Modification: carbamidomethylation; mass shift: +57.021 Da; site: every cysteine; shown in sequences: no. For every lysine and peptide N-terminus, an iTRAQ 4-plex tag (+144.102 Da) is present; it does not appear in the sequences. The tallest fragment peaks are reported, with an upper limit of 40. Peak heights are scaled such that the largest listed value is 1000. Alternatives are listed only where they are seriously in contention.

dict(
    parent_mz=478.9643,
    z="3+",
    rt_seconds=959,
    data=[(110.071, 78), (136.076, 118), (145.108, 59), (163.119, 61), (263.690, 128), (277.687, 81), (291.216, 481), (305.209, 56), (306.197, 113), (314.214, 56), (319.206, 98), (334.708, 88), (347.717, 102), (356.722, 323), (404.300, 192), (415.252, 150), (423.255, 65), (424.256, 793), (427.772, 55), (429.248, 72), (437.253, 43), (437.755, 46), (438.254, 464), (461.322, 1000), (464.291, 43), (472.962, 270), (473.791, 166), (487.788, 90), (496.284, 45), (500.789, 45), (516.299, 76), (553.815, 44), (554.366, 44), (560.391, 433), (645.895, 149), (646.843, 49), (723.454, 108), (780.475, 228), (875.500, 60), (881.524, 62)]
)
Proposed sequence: KHTGYVGLK
Reliability: high
Mods: only the fixed ones | Backbone bonds with an ion: 7 of 8 | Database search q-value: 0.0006 | From protein: Ubiquitin carboxyl-terminal hydrolase 7 (USP7, Q93009) | Residues: 209-217 | Species: Homo sapiens | Measured neutral mass: 1433.871 Da | Order not shown by the fragments: K1-H2
Annotated peaks: 110.071 is immonium H; 136.076 is immonium Y; 145.108 is cleaved tag; 277.687 is b_2++; 291.216 is y_1; 319.206 is b_3-H2O++; 347.717 is b_4-H2O++; 356.722 is b_4++; 404.300 is y_2; 429.248 is b_5-H2O++; 438.254 is b_5++; 461.322 is y_3; 472.962 is parent-H2O+++; 487.788 is b_6++; 500.789 is y_8-H2O++; 516.299 is b_7++; 554.366 is b_2; 560.391 is y_4; 723.454 is y_5; 780.475 is y_6; 875.500 is b_5; 881.524 is y_7

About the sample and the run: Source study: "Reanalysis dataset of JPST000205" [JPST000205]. Sample species: Homo sapiens. Sample conditions: strain: HCT116; material: cells; health: colorectal cancer; itraq mix: metastatic clone (116, 117) vs non-metastatic parent clone (114, 115). The proteins underwent trypsin digestion. MS instrument: LTQ Orbitrap Velos.